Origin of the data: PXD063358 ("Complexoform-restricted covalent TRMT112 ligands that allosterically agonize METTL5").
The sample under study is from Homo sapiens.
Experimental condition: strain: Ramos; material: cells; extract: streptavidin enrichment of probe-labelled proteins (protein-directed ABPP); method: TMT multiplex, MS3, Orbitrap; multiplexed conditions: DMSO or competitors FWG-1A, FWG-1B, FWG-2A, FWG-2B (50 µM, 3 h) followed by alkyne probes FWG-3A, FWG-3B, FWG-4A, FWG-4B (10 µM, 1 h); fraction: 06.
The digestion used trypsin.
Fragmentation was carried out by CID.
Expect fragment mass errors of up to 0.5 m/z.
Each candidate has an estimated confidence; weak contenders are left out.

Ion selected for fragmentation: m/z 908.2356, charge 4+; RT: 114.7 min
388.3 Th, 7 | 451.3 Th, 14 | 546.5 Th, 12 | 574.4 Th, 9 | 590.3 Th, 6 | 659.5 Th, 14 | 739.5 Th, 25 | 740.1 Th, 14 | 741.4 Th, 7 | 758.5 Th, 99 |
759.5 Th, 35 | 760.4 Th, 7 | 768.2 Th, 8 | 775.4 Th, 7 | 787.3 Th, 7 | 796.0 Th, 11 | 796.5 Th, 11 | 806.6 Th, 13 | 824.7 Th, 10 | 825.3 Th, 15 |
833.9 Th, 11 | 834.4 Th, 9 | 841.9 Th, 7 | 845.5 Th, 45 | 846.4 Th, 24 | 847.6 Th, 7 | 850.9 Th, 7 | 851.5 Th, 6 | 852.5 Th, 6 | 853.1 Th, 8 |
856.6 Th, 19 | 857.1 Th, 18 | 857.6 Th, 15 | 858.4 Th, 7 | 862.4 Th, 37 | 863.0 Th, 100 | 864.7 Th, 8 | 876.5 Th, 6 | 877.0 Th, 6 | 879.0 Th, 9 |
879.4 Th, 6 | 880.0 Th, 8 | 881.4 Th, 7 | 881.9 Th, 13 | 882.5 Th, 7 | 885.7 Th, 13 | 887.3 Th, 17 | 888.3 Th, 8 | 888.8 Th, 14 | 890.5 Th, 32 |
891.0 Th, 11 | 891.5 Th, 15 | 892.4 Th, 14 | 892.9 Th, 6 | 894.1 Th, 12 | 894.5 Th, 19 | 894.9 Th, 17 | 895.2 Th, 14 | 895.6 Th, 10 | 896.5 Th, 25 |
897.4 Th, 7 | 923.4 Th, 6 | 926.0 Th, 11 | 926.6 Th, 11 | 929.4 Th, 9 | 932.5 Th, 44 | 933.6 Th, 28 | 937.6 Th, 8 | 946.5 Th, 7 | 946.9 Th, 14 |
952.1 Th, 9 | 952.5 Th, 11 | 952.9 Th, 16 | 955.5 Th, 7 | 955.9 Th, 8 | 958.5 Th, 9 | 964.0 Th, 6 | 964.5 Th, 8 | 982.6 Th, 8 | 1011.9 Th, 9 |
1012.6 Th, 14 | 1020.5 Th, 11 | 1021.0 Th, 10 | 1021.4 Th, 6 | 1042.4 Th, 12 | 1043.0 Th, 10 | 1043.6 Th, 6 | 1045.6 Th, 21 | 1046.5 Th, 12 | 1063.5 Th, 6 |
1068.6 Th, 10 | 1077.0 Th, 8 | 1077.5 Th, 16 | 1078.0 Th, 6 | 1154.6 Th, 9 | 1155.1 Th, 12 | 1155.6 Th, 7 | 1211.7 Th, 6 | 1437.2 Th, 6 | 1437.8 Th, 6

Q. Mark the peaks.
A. 590.3 -> y5, 758.5 -> y7, 845.5 -> y8, 932.5 -> y9, 1045.6 -> y10, 739.5 -> y11++, 796.0 -> y12++, 926.0 -> y14++, 982.6 -> y15++, 1155.1 -> y18++, 937.6 -> b8, 1437.8 -> b13, 833.9 -> b15++, 890.5 -> b16++, 964.0 -> b17++, 1020.5 -> b18++, 1077.5 -> b19++, 862.4 -> b20+++, 958.5 -> b23+++, 741.4 -> y7-NH3, 659.5 -> b6-NH3, 759.5 -> y7 13C, 846.4 -> y8 13C, 933.6 -> y9 13C, 1046.5 -> y10 13C

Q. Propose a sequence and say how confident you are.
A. IITHPNFNGNTLDNDIM(+15.99)LIK(+304.21)LSSPATLNSR - high

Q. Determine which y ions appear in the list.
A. y5, y7, y8, y9, y10, y11, y12, y14, y15 and y18.